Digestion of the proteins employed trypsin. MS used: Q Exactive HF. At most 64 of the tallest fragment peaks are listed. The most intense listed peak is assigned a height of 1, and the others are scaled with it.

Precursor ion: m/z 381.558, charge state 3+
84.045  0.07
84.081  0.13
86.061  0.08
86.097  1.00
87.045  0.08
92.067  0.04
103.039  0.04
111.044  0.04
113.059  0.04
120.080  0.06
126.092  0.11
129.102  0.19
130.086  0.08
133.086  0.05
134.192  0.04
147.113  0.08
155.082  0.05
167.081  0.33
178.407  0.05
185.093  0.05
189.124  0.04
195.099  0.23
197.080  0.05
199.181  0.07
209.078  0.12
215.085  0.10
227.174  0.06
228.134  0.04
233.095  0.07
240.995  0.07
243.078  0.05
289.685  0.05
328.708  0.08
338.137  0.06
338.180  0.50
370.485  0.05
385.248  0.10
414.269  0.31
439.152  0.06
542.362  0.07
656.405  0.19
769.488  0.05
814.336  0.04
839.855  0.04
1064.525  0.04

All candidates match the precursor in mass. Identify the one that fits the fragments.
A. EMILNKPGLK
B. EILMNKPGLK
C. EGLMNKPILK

The answer is A. Compare the matched b and y ions: 7 for A, 5 for B and 1 for C.

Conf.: confident, 99%
Assigned peaks: 147.113 y1 +K; 414.269 y4 +PGL; 542.362 y5 +K; 656.405 y6 +N; 328.708 y6^2; 769.488 y7 +L; 385.248 y7^2; 129.102 y1-H2O; 130.086 y1-NH3; 243.078 b2-H2O; 233.095 a2; 155.082 internal PG; 199.181 internal IL-CO; 227.174 internal IL; 228.134 internal LN; 84.045 imm(E-H2O); 84.081 imm(K-NH3); 86.097 imm(L/I)